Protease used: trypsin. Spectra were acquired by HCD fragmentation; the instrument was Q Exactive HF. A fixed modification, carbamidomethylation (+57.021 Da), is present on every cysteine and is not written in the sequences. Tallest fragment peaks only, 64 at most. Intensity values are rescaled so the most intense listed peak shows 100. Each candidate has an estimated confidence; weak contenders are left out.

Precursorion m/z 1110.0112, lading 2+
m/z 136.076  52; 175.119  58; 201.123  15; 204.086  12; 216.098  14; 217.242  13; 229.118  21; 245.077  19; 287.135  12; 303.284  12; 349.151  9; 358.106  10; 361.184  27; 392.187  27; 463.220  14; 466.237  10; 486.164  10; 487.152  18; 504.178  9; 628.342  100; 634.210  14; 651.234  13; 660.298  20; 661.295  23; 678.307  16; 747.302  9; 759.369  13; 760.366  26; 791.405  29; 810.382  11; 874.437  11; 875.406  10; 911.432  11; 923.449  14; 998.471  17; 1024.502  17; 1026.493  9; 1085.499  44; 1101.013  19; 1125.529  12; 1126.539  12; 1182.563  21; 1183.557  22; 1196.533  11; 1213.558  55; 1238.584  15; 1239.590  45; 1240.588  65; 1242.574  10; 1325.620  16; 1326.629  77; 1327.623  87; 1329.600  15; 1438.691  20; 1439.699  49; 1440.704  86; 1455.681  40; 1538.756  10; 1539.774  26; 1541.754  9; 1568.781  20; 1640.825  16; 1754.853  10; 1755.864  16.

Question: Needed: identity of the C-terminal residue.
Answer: Arginine (R)

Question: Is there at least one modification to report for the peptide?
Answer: Negative.

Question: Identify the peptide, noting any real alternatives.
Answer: QMDEFIEIQSSTGTWYQR
Reliability: 99%
Not ruled out: none close

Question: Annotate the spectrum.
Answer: 136.08 Imm-Y, 175.12 y(1), 358.11 b(3)-NH3, 466.24 y(3), 486.16 b(4)-H2O, 487.15 b(4)-NH3, 504.18 b(4), 634.21 b(5)-NH3, 651.23 b(5), 747.30 b(6)-NH3, 810.38 y(6), 911.43 y(7), 998.47 y(8), 1085.50 y(9), 1101.01 precursor-H2O++, 1196.53 y(10)-NH3, 1213.56 y(10), 1326.63 y(11), 1327.62 y(11) 13C, 1455.68 y(12), 1568.78 y(13)

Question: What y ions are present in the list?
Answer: y1, y3, y6, y7, y8, y9, y10, y11, y12 and y13.

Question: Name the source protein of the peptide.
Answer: Synaptic vesicle glycoprotein 2B (SV2B, Q7L1I2), residues 345 to 362.